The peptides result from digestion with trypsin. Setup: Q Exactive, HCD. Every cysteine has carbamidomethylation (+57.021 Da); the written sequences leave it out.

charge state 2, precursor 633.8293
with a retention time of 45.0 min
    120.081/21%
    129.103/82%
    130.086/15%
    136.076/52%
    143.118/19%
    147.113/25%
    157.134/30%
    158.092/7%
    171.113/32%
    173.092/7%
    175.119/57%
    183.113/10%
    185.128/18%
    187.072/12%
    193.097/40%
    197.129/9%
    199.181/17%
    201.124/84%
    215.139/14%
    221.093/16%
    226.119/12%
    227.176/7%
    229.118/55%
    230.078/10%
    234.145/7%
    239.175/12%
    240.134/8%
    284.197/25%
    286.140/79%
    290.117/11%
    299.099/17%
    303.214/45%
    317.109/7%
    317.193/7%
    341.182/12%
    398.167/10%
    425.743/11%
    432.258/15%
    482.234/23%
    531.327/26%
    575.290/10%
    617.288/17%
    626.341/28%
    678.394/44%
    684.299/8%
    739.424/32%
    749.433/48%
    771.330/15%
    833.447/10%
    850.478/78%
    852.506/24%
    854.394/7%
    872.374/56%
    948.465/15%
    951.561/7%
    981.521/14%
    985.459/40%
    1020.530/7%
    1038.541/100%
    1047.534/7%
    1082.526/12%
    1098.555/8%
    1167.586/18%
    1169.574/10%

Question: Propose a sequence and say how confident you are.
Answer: VEGMTAFVEKR
Chance of being right: 99%

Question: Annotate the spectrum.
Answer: 175.119: y1, 303.214: y2, 432.258: y3, 531.327: y4, 678.394: y5, 749.433: y6, 850.478: y7, 425.743: y7++, 981.521: y8, 1038.541: y9, 1167.586: y10, 229.118: b2, 286.140: b3, 158.092: y1-NH3, 833.447: y7-NH3, 1020.530: y9-H2O, 575.290: y10-H2O++, 201.124: a2, 173.092: int TA, 187.072: int EG, 290.117: int GMT, 120.081: imm. F

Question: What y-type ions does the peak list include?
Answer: y1, y2, y3, y4, y5, y6, y7, y8, y9 and y10.

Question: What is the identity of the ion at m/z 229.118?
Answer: m/z 229.118 is identified as b2, representing the first 2 residues (VE), charge 1+.